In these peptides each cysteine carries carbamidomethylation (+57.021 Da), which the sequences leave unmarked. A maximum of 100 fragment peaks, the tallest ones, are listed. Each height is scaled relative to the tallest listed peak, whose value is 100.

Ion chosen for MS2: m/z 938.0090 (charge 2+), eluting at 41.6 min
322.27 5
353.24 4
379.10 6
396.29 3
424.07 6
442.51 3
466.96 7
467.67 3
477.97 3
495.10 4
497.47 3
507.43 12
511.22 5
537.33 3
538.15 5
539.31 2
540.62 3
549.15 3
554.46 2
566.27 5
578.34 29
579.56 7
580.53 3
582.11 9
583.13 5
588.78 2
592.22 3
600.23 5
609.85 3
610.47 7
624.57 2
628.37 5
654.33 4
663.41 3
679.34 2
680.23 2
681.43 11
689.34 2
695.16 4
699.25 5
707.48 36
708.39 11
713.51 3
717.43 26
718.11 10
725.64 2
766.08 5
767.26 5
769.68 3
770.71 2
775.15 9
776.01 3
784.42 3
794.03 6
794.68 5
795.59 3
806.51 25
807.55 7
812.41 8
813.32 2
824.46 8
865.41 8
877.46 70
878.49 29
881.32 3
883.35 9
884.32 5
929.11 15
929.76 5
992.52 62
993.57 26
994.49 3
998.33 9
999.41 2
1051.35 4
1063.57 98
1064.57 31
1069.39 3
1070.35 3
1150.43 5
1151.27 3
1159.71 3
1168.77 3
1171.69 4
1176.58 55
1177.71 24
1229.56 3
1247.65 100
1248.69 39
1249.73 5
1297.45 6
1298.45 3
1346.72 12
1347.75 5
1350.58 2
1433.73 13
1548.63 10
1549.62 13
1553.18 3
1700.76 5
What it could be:
1. GGLVDSVALADAVEAGKFR [0.99]
Modifications: none
Matched intensity: 77%
Bonds covered: 14 of 18
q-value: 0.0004
Protein: D-lactate dehydrogenase (ldhA, A0A136WBX3)
Residues: 232-250
Residues the ladder does not order: G1-L3, G16-K17, F18-R19
Fragment ions:
  1247.65 y(12)
  1063.57 y(10)
  877.46 y(8)
  992.52 y(9)
  1176.58 y(11)
  1248.69 y(12) iso1
  707.48 y(6)
  1064.57 y(10) iso1
  878.49 y(8) iso1
  578.34 y(5)
  993.57 y(9) iso1
  717.43 y(14)^2
  806.51 y(7)
  1177.71 y(11) iso1
  929.11 parent-18^2
  1433.73 y(14)
  507.43 y(4)
  1346.72 y(13)
  708.39 y(6) iso1
  681.43 b(8)-18
  1548.63 y(15)
  883.35 b(10)
  775.15 y(15)^2
  865.41 b(10)-18
  824.46 y(16)^2
  812.41 b(9)
  807.55 y(7) iso1
  628.37 b(7)
  1347.75 y(13) iso1
  699.25 b(8)
  511.22 b(6)-18
  884.32 b(10) iso1
  600.23 a(7)
  322.27 y(2)
  784.42 a(9)
  1229.56 y(12)-18
  689.34 y(6)-18
  588.78 y(11)^2
  813.32 b(9) iso1
  1350.58 b(15)-18

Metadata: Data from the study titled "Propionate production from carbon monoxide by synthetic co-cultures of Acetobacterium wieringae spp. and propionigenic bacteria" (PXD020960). Species listed for the study: Acetobacterium wieringae and Anaerotignum neopropionicum DSM 3847. Cell pellets lysed in SDS buffer with sonication; 60 µg protein run shortly on SDS-PAGE, lane cut into four slices, reduced, alkylated, in-gel trypsin digested, C18 cleanup; nanoLC C18 reversed phase, LTQ-Orbitrap XL positive mode, data-dependent CID MS/MS, label-free quantitation. Sample conditions: strain: Acetobacterium wieringae strain JM + Anaerotignum neopropionicum DSM 3847; material: cell pellet; treatment: carbon monoxide with 20 mM acetate; medium: basal medium with 1 mM formate, 0.1 g/L yeast extract, 20 mM acetate, CO/N2/CO2 (50:30:20) headspace; time: day 15; extract: SDS lysate, in-gel trypsin digest; fraction: gel slice 2. The digest was prepared with trypsin. The data were collected using CID fragmentation. The fragment scans are low resolution (about ±0.5 m/z).